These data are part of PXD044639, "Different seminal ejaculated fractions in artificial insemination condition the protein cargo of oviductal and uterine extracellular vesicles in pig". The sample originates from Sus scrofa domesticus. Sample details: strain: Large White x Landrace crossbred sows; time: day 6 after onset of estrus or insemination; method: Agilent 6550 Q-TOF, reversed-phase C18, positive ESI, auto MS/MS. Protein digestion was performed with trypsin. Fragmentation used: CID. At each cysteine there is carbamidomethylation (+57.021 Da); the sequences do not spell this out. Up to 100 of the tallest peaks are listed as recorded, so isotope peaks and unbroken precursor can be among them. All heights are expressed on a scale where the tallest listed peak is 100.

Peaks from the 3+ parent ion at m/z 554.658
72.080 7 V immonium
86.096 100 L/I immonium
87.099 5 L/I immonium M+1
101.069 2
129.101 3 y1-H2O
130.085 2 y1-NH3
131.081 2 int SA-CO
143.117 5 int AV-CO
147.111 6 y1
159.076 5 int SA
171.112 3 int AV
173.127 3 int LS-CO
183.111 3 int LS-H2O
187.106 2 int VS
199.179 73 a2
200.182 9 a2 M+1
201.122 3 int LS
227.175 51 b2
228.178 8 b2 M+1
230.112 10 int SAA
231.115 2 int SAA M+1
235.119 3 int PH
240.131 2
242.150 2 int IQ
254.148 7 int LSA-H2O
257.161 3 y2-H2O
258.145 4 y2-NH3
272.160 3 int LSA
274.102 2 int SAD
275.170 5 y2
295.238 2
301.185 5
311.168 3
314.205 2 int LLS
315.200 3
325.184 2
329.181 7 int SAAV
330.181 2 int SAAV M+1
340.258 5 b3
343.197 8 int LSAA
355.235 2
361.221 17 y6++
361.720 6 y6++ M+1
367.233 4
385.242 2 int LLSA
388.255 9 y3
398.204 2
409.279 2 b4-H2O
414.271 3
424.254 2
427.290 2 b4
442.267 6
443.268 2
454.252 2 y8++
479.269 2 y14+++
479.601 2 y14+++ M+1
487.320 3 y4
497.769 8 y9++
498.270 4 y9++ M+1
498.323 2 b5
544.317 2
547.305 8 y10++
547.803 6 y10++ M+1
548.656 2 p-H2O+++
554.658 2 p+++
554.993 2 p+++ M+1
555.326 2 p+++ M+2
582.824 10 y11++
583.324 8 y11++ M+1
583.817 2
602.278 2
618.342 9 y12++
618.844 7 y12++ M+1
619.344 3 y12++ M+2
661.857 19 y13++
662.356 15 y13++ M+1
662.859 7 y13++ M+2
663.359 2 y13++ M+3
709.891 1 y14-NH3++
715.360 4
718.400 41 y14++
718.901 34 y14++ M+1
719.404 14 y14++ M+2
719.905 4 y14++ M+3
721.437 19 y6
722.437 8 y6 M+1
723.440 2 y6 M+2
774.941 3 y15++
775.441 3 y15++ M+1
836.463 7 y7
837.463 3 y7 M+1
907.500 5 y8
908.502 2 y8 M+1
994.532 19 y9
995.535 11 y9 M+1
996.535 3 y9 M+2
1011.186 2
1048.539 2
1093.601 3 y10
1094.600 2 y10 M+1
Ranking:
  LLLSAAVSADPHVIQK: secure
PTMs: none; Formula: C75H128N20O22; Cleavages seen: 14 of 15; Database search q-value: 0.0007; Precursor neutral mass: 1660.952 Da; Order not shown by the fragments: P11-H12